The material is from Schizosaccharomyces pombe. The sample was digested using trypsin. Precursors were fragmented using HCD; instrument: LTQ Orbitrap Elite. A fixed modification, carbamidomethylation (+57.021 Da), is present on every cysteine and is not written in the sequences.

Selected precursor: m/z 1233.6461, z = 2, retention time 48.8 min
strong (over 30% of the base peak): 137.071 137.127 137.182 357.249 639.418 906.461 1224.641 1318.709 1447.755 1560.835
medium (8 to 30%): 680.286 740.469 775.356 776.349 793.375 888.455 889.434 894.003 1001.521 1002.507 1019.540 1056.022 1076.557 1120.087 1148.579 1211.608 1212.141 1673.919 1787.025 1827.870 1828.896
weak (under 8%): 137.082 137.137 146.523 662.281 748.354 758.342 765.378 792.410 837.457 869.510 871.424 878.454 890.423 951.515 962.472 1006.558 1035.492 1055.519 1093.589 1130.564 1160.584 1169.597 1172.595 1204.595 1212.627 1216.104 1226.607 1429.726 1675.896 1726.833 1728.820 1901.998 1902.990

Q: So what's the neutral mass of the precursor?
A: Using (m/z − 1.00728) × 2, the mass is 2465.278 Da.

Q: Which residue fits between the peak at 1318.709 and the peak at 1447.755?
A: They sit 129.046 apart, and that matches glutamate (E) (residue mass 129.043).

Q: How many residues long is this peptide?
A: 22 residues in total.

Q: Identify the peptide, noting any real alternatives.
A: LNSSYDLLIEPQSHETPGKPLK, probability 99%

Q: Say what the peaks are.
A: y(12) = 1318.709 | y(13) = 1447.755 | y(3) = 357.249 | y(14) = 1560.835 | y(6) = 639.418 | prec-H2O++ = 1224.641 | b(8) = 906.461 | b(10) = 1148.579 | b(9) = 1019.540 | b(16) = 1827.870 | b(8)-NH3 = 889.434 | b(7) = 793.375 | y(15) = 1673.919 | y(16)++ = 894.003 | y(7) = 740.469 | b(6) = 680.286 | b(19)++ iso1 = 1056.022 | b(7)-NH3 = 776.349 | b(9)-NH3 = 1002.507 | b(8)-H2O = 888.455 | b(7)-H2O = 775.356 | y(20)++ = 1120.087 | y(19)++ = 1076.557 | y(16) = 1787.025 | b(9)-H2O = 1001.521 | b(21)++ = 1160.584 | b(15) = 1726.833 | b(19)++ = 1055.519 | b(10)-H2O = 1130.564 | y(17)++ = 951.515 | y(17) iso1 = 1902.990 | y(15)++ = 837.457 | y(10) = 1093.589 | y(8) = 869.510 | y(13)-H2O = 1429.726 | y(9) = 1006.558 | a(7) = 765.378 | b(6)-H2O = 662.281 | y(17) = 1901.998

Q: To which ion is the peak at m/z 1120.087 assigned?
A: It is y(20)++ at m/z 1120.087: the last 20 residues (SSYDLLIEPQSHETPGKPLK), charge 2+.

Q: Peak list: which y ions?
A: y3, y6, y7, y8, y9, y10, y12, y13, y14, y15, y16, y17, y19 and y20.

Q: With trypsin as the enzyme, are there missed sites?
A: No site was missed.

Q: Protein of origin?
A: Pre-mRNA-splicing factor ATP-dependent RNA helicase-like protein cdc28 (cdc28, Q10752), residues 93 to 114.